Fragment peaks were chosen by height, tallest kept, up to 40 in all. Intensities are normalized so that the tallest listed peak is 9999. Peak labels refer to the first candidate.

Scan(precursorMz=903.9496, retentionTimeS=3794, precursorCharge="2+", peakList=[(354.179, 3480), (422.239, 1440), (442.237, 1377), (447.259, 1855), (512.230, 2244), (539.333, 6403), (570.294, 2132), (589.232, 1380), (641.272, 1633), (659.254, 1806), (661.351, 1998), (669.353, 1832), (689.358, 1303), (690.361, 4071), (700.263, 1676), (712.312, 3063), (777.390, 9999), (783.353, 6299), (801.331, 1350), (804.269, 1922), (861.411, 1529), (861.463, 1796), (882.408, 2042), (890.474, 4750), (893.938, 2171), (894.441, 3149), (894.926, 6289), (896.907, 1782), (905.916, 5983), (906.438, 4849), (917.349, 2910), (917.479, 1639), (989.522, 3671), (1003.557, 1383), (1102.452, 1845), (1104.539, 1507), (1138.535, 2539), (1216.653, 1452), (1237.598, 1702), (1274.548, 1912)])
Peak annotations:
| m/z | ion |
|---|---|
| 512.230 | y3 +YC[Propionamide]R |
| 641.272 | y4 +E |
| 712.312 | y5 +A |
| 783.353 | y6 +A |
| 882.408 | y7 +V |
| 1138.535 | y9 +QQ |
| 1237.598 | y10 +V |
| 442.237 | b4 |
| 570.294 | b5 +Q |
| 669.353 | b6 +V |
| 894.926 | precursor-H2O^2 |
Top candidate: ELAQQVQQVAAEYC[Propionamide]R - high
Mods: propionamide on C14; Mass error: +6.4 ppm; Matched intensity: 28%; Backbone bonds with an ion: 8 of 14; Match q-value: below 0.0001; Protein match: Probable ATP-dependent RNA helicase DDX5 (DDX5, P17844); Protein's organism: Homo sapiens; Order not fixed by the main ion series: E1-Q4, Y13-R15

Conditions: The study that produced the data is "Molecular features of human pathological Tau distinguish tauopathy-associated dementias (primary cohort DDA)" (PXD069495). organism=Homo sapiens. Recorded for this sample: material: cerebral cortex; clinical group: chronic traumatic encephalopathy; extract: sarkosyl-insoluble fraction. Cleaved with trypsin. Instrument used: timsTOF Pro.